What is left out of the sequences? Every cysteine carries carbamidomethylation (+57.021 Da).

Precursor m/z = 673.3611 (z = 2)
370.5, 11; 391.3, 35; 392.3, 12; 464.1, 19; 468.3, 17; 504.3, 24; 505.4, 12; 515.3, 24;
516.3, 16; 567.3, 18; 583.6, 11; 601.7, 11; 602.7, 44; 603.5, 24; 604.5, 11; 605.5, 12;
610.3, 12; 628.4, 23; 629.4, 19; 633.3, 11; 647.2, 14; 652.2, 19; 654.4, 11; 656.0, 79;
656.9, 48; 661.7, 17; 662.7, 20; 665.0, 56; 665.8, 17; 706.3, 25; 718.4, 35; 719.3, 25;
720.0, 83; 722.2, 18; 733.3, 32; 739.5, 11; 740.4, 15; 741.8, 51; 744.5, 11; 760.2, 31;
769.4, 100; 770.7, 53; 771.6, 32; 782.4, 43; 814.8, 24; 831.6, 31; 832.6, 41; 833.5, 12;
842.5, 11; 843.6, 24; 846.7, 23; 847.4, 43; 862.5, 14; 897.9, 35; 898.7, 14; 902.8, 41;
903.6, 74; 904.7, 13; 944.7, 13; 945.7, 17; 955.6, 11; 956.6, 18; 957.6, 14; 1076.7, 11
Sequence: AAQMLIDVLTDR
Confidence: near certain
Alternative assignments: -
PTMs: none
Formula: C57H100N16O19S
Calculated mass: 1344.7071 Da
Matched intensity: 16%
Bonds covered: 6 of 11
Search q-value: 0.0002
Precursor neutral mass: 1344.708 Da
Order taken from the database: Q3-M4, D7-V8, T10-R12
Labelled peaks: 602.7 (y10²⁺); 718.4 (y6); 391.3 (y3); 831.6 (y7); 504.3 (y4); 515.3 (b5); 628.4 (b6); 944.7 (y8); 392.3 (y3 isotope); 842.5 (b8); 955.6 (b9)

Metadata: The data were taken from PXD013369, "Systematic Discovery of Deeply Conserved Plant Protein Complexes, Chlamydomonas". The biological material was derived from Chlamydomonas reinhardtii. Proteins were proteolysed with trypsin. Fragment masses are of low resolution, good to about 0.5 m/z.